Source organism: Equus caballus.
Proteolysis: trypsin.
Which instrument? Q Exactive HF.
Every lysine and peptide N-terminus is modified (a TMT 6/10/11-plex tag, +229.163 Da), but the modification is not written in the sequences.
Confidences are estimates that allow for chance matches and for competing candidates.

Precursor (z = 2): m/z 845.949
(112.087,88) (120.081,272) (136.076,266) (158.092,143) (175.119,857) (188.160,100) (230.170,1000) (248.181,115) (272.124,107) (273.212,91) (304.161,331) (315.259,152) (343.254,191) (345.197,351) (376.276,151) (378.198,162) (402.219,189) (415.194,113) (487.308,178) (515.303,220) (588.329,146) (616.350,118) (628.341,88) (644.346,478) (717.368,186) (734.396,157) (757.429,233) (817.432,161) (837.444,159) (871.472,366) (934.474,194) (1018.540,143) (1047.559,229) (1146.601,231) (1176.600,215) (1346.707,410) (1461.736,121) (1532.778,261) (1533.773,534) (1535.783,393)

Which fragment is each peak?
175.119 [y1] | 304.161 [y2] | 934.474 [y7] | 1047.559 [y8] | 1176.600 [y9] | 1346.707 [y11] | 345.197 [b1] | 402.219 [b2] | 515.303 [b3] | 644.346 [b4] | 757.429 [b5] | 871.472 [b6] | 1018.540 [b7] | 1146.601 [b8] | 158.092 [y1-NH3] | 415.194 [y3-NH3] | 487.308 [a3] | 616.350 [a4] | 837.444 [p-NH3²⁺] | 112.087 [immonium R-NH3] | 120.081 [immonium F] | 230.170 [cleaved tag]

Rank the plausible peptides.
DGIEINFQIQER (99%)

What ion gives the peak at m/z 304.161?
m/z 304.161 corresponds to y2, i.e. the last 2 residues (ER), charge 1+.